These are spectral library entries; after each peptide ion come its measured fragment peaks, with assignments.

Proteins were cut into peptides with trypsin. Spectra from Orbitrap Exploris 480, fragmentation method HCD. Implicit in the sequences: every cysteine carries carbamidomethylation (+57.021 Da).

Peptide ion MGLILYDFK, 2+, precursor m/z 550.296
m/z 120.081 (I 0.39) immonium F
m/z 129.102 (I 0.42) y1-H2O
m/z 130.086 (I 0.16) y1-NH3
m/z 136.076 (I 0.42) immonium Y
m/z 143.118 (I 0.14) GL-CO internal
m/z 144.047 (I 0.03)
m/z 147.113 (I 0.27) y1
m/z 157.098 (I 0.03)
m/z 159.092 (I 0.04)
m/z 161.075 (I 0.14) a2
m/z 171.114 (I 0.11) GL internal
m/z 173.129 (I 0.05)
m/z 175.119 (I 0.13)
m/z 183.150 (I 0.08)
m/z 187.145 (I 0.07)
m/z 189.069 (I 0.91) b2
m/z 189.091 (I 0.03)
m/z 197.129 (I 0.05)
m/z 199.180 (I 0.40) LI-CO internal
m/z 201.124 (I 0.08)
m/z 211.145 (I 0.04)
m/z 215.139 (I 0.06)
m/z 227.175 (I 0.24) LI internal
m/z 228.973 (I 0.30)
m/z 229.120 (I 0.04)
m/z 231.148 (I 0.04)
m/z 233.164 (I 0.04)
m/z 235.108 (I 0.05) DF-CO internal
m/z 243.133 (I 0.04)
m/z 249.159 (I 0.13)
m/z 251.151 (I 0.03)
m/z 257.132 (I 0.06)
m/z 263.105 (I 0.06) DF internal
m/z 274.159 (I 0.06) a3
m/z 276.172 (I 0.09) y2-H2O
m/z 277.155 (I 0.10) y2-NH3
m/z 279.098 (I 0.09) YD internal
m/z 284.197 (I 0.25) GLI internal
m/z 294.181 (I 1.00) y2
m/z 302.153 (I 0.71) b3
m/z 370.219 (I 0.05)
m/z 387.185 (I 0.04)
m/z 387.243 (I 0.10) a4
m/z 391.202 (I 0.06) y3-H2O
m/z 392.182 (I 0.34) y3-NH3
m/z 397.282 (I 0.08) GLIL internal
m/z 409.207 (I 0.37) y3
m/z 415.237 (I 0.07) b4
m/z 505.267 (I 0.08) ILYD internal
m/z 511.257 (I 0.05)
m/z 522.252 (I 0.04)
m/z 539.250 (I 0.05) LYDF internal
m/z 572.273 (I 0.57) y4
m/z 618.338 (I 0.03)
m/z 626.368 (I 0.04)
m/z 670.941 (I 0.03)
m/z 685.207 (I 0.05)
m/z 685.356 (I 0.93) y5
m/z 709.351 (I 0.03)
m/z 798.441 (I 0.53) y6
m/z 818.417 (I 0.03)
m/z 875.420 (I 0.03)
m/z 911.524 (I 0.11) y7
m/z 968.544 (I 0.52) y8
Assignment confidence: 99%

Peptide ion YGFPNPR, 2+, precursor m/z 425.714
m/z 120.081 (I 0.65) immonium F
m/z 129.066 (I 0.13)
m/z 129.102 (I 0.55)
m/z 130.087 (I 0.36)
m/z 136.076 (I 0.51) immonium Y
m/z 141.066 (I 0.10)
m/z 143.118 (I 0.61)
m/z 147.113 (I 0.58)
m/z 157.134 (I 0.20)
m/z 159.076 (I 0.10)
m/z 175.119 (I 0.26) y1
m/z 183.114 (I 0.11)
m/z 183.149 (I 0.95)
m/z 197.128 (I 1.00)
m/z 200.139 (I 0.72)
m/z 201.123 (I 0.16)
m/z 209.129 (I 0.16)
m/z 211.144 (I 0.44)
m/z 215.139 (I 0.63)
m/z 221.093 (I 0.13) b2
m/z 225.123 (I 0.27)
m/z 228.980 (I 0.26)
m/z 229.119 (I 0.09)
m/z 230.078 (I 0.16)
m/z 230.150 (I 0.14)
m/z 245.126 (I 0.08)
m/z 248.160 (I 0.67)
m/z 255.146 (I 0.10) y2-NH3
m/z 272.172 (I 0.10) y2
m/z 328.201 (I 0.10)
m/z 343.160 (I 0.15)
m/z 361.246 (I 0.16)
m/z 396.262 (I 0.12)
m/z 408.187 (I 0.10)
m/z 441.283 (I 0.27)
m/z 476.273 (I 0.14)
m/z 483.267 (I 0.58) y4
m/z 498.776 (I 0.07)
m/z 499.276 (I 0.22)
m/z 507.786 (I 0.16)
m/z 509.247 (I 0.06)
m/z 516.303 (I 0.24)
m/z 524.320 (I 0.10)
m/z 526.261 (I 0.51)
m/z 535.283 (I 0.07)
m/z 536.279 (I 0.08)
m/z 552.313 (I 0.75)
m/z 573.283 (I 0.08)
m/z 574.295 (I 0.08)
m/z 590.314 (I 0.23)
m/z 591.317 (I 0.28)
m/z 630.335 (I 0.09) y5
m/z 637.416 (I 0.07)
m/z 639.346 (I 0.95)
m/z 649.379 (I 0.07)
m/z 654.335 (I 0.06)
m/z 665.309 (I 0.06)
m/z 670.357 (I 0.12)
m/z 671.358 (I 0.15)
m/z 687.355 (I 0.33) y6
m/z 704.408 (I 0.07)
m/z 752.427 (I 0.53)
m/z 752.580 (I 0.06)
m/z 784.445 (I 0.12)
Assignment confidence: 95%

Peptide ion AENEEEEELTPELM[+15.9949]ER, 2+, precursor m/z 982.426
m/z 173.092 (I 0.07) a2
m/z 175.119 (I 0.10) y1
m/z 201.087 (I 0.16) b2
m/z 216.099 (I 0.04) EN-CO internal
m/z 226.082 (I 0.07) EN-H2O internal
m/z 228.974 (I 0.06)
m/z 241.082 (I 0.07) EE-H2O internal
m/z 244.093 (I 0.23) EN internal
m/z 259.092 (I 0.11) EE internal
m/z 304.161 (I 0.04) y2
m/z 315.130 (I 0.14) b3
m/z 330.130 (I 0.04)
m/z 338.099 (I 0.03)
m/z 355.124 (I 0.07) ENE-H2O internal
m/z 356.108 (I 0.05)
m/z 370.124 (I 0.07) EEE-H2O internal
m/z 373.135 (I 0.16) ENE internal
m/z 388.134 (I 0.08) EEE internal
m/z 416.179 (I 0.05) a4
m/z 427.147 (I 0.05) b4-NH3
m/z 444.172 (I 0.13) b4
m/z 451.196 (I 0.11) y3
m/z 467.140 (I 0.04)
m/z 484.162 (I 0.03)
m/z 485.153 (I 0.05)
m/z 499.163 (I 0.04)
m/z 500.283 (I 0.04) y4-CH4SO
m/z 502.178 (I 0.08) ENEE internal
m/z 528.192 (I 0.05)
m/z 555.203 (I 0.04) b5-H2O
m/z 556.192 (I 0.07) b5-NH3
m/z 564.280 (I 0.09) y4
m/z 573.214 (I 0.09) b5
m/z 631.218 (I 0.04)
m/z 684.239 (I 0.05)
m/z 685.230 (I 0.05) b6-NH3
m/z 702.259 (I 0.08) b6
m/z 726.378 (I 0.52) y6-CH4SO
m/z 760.264 (I 0.04)
m/z 773.358 (I 0.04)
m/z 783.400 (I 0.04)
m/z 790.376 (I 1.00) y6
m/z 814.279 (I 0.05) b7-NH3
m/z 827.426 (I 0.28) y7-CH4SO
m/z 831.300 (I 0.07) b7
m/z 847.398 (I 0.04)
m/z 891.424 (I 0.54) y7
m/z 940.509 (I 0.16) y8-CH4SO
m/z 943.326 (I 0.05)
m/z 955.492 (I 0.03)
m/z 960.334 (I 0.07) b8
m/z 965.457 (I 0.03)
m/z 1004.508 (I 0.28) y8
m/z 1069.554 (I 0.14) y9-CH4SO
m/z 1115.530 (I 0.03) y9-H2O
m/z 1133.550 (I 0.21) y9
m/z 1198.595 (I 0.14) y10-CH4SO
m/z 1244.598 (I 0.04)
m/z 1262.595 (I 0.21) y10
m/z 1327.636 (I 0.13) y11-CH4SO
m/z 1373.634 (I 0.03) y11-H2O
m/z 1391.636 (I 0.16) y11
m/z 1456.687 (I 0.08) y12-CH4SO
m/z 1520.679 (I 0.09) y12
Assignment confidence: 99%